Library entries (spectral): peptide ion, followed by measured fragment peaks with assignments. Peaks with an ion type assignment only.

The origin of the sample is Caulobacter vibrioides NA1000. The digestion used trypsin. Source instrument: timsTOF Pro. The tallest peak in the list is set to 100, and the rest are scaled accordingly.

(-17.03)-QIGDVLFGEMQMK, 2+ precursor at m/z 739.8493
261.162 | 4 <int(LF)>
389.186 | 12 <y3-NH3>
397.173 | 66 <b4>
406.207 | 4 <y3>
446.169 | 8 <int(GEMQ)>
468.246 | 66 <a5>
478.234 | 4 <b5-H2O>
492.235 | 5 <y8(2+)>
496.238 | 78 <b5>
537.255 | 4 <y4>
609.325 | 11 <b6>
666.296 | 6 <y5>
705.294 | 4 <y6-H2O>
723.322 | 43 <y6>
870.385 | 100 <y7>
983.480 | 33 <y8>
1082.557 | 4 <y9>
Match confidence: 99%